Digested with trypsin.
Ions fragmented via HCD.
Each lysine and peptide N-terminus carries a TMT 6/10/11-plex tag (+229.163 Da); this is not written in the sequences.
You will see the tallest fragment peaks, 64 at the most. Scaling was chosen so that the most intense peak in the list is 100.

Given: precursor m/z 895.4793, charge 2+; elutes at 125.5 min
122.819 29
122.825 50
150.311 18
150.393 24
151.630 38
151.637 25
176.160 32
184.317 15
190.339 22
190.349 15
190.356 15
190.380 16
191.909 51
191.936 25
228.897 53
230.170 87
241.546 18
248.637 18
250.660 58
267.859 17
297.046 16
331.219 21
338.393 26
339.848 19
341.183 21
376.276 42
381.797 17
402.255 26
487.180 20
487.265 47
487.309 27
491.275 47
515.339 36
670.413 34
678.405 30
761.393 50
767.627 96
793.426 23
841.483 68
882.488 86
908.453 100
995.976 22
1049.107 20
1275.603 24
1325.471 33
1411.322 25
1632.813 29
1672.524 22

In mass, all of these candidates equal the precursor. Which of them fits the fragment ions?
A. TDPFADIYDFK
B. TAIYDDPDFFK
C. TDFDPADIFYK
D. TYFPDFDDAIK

Choose B, TAIYDDPDFFK. How many b and y ions match? 3 for A, 10 for B, 2 for C and 2 for D.

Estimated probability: 99%
Identified fragments: [(230.17, "tag ion"), (331.22, "b1"), (376.28, "y1"), (402.26, "b2"), (515.34, "b3"), (670.41, "y3"), (678.41, "b4"), (793.43, "b5"), (882.49, "y5"), (908.45, "b6"), (1275.60, "y8")]